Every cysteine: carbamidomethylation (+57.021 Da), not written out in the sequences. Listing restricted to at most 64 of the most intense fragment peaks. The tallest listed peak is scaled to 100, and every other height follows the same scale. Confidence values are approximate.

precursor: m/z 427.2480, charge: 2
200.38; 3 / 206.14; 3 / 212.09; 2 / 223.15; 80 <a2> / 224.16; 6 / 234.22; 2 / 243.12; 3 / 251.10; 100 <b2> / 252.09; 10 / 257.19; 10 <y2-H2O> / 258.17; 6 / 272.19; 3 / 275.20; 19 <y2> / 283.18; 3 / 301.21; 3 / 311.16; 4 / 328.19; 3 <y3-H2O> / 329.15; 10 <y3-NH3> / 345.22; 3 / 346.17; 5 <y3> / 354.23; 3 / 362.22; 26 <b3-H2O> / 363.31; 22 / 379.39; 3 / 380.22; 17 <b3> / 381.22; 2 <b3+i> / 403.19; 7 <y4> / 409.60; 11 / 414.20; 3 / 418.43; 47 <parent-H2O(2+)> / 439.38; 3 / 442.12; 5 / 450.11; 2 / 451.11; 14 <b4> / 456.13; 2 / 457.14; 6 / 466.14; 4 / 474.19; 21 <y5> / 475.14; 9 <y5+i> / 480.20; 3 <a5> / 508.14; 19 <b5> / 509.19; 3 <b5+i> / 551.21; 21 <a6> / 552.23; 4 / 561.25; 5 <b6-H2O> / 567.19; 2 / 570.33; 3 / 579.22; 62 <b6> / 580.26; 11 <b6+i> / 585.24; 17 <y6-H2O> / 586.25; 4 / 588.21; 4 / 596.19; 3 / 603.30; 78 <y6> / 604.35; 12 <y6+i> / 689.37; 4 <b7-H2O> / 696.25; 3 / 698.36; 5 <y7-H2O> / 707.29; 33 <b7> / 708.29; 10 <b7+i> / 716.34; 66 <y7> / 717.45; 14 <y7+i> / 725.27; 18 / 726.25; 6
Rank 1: HLEAGAKK (possible); alternatively HIEAGAKK (possible)
The sequence fits with Ile and with Leu.

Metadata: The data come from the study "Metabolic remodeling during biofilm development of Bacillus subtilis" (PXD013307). The origin of the sample is Bacillus subtilis subsp. subtilis NCIB 3610 = ATCC 6051 = DSM 10. Sample conditions: strain: NCIB 3610; material: pellicle biofilm cells; time: 28 h. The peptides come from proteins digested with trypsin. Fragmentation = HCD. The fragment scans are low resolution (about ±0.5 m/z).